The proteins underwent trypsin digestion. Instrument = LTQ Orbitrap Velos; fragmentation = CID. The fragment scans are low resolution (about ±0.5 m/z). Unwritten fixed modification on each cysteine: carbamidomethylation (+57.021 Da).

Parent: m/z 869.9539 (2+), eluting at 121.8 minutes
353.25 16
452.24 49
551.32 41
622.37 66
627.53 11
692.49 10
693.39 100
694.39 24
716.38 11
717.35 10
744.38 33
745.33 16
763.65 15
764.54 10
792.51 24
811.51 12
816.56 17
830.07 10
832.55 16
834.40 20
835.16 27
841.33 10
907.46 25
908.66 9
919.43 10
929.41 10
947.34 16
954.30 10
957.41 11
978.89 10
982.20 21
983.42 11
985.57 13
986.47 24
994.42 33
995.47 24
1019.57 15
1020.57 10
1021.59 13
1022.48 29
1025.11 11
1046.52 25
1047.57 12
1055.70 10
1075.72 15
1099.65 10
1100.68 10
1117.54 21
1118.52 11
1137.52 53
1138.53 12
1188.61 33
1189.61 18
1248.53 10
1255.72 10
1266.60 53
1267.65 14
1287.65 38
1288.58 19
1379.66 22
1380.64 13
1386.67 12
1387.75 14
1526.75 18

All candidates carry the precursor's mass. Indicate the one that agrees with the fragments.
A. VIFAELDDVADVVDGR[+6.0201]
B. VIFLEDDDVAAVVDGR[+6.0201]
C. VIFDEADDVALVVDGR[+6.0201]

(B)
b and y ions matched in the spectrum: 9 for A, 21 for B and 11 for C.

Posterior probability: 0.99
Assignments: 353.25 y3; 452.24 y4; 551.32 y5; 622.37 y6; 693.39 y7; 694.39 y7 13C; 717.35 b6; 792.51 y8; 832.55 b7; 907.46 y9; 908.66 y9 13C; 919.43 a8; 929.41 b8-H2O; 947.34 b8; 1022.48 y10; 1046.52 b9; 1047.57 b9 13C; 1117.54 b10; 1118.52 b10 13C; 1137.52 y11; 1138.53 y11 13C; 1188.61 b11; 1189.61 b11 13C; 1248.53 y12-H2O; 1266.60 y12; 1267.65 y12 13C; 1287.65 b12; 1288.58 b12 13C; 1379.66 y13; 1380.64 y13 13C; 1386.67 b13; 1526.75 y14